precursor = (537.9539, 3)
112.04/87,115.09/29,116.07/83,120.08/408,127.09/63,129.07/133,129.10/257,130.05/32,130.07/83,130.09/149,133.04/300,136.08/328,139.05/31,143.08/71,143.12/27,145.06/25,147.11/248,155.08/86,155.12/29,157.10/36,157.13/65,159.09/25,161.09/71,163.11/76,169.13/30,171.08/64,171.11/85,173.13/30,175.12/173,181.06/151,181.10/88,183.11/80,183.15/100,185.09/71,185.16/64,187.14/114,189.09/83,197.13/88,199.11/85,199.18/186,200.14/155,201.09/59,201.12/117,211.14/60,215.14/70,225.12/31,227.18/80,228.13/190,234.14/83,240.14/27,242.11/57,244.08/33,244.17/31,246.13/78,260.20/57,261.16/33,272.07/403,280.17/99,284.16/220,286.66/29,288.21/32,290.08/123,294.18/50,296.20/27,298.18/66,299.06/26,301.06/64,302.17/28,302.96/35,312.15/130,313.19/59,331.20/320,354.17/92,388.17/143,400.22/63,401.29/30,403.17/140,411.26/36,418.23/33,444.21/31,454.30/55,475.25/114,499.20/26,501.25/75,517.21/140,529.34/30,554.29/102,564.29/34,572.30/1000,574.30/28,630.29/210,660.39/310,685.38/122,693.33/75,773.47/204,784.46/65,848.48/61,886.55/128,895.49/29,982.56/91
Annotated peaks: y6 572.30; b2-H2O 272.07; y3 331.20; imm. C(cam) 133.04; y1-H2O 129.10; y1 147.11; b5 630.29; y1-NH3 130.09; internal-C(+57.02)IN 388.17; b3 403.17; b4 517.21; b2 290.08; y5 475.25; y6-H2O 554.29; internal-PTV-H2O 280.17; y10 982.56; y2 234.14; internal-C(+57.02)INL 501.25; internal-PTV 298.18; y8 784.46; y4-H2O 400.22; y3-H2O 313.19; internal-PGS 242.11; y3-H2O++ 157.10; internal-LPTV 411.26; y4 418.23; b1 130.05; y6++ 286.66; b4-H2O 499.20
Suggested sequence: (+42.01)-SC(+57.02)INLPTVLPGSPSK (0.99)
Modified residues: acetylation on the N-terminus and carbamidomethylation on C2; Chemical formula: C70H118N18O23S; Theoretical neutral mass: 1610.8338 Da; Error: +3.8 ppm; Matched intensity: 43%; Cleavages seen: 12 of 14; Source protein: Thymidine kinase, cytosolic (TK1, P04183); Residues: 2-16; Measured neutral mass: 1610.840 Da

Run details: Species of origin: Homo sapiens. Experimental condition: material: cell line; strain: OVCAR3. Digestion: trypsin. The spectra were recorded with HCD fragmentation.